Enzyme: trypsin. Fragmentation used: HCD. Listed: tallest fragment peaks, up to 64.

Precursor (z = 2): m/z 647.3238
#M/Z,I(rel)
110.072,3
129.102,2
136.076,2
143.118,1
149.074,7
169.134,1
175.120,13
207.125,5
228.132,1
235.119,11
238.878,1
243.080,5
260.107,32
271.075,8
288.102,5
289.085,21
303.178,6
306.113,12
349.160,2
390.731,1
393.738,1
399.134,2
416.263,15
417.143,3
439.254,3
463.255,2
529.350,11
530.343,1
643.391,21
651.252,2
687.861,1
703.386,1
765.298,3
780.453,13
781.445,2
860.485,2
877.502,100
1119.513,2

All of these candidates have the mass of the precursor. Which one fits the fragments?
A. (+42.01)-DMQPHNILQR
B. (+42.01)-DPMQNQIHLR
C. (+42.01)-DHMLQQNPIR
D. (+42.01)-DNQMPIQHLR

Choose A, (+42.01)-DMQPHNILQR. Tally of matched b and y ions: 14 for A, 4 for B, 2 for C and 2 for D.

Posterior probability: 99%
Peak identities: 175.120: y1, 303.178: y2, 416.263: y3, 529.350: y4, 643.391: y5, 780.453: y6, 390.731: y6(2+), 877.502: y7, 439.254: y7(2+), 289.085: b2, 417.143: b3, 651.252: b5, 765.298: b6, 1119.513: b9, 860.485: y7-17, 271.075: b2-18, 399.134: b3-18, 207.125: PH-28 internal, 235.119: PH internal, 260.107: MQ internal, 349.160: PHN internal, 703.386: PHNILQ internal, 110.072: H immonium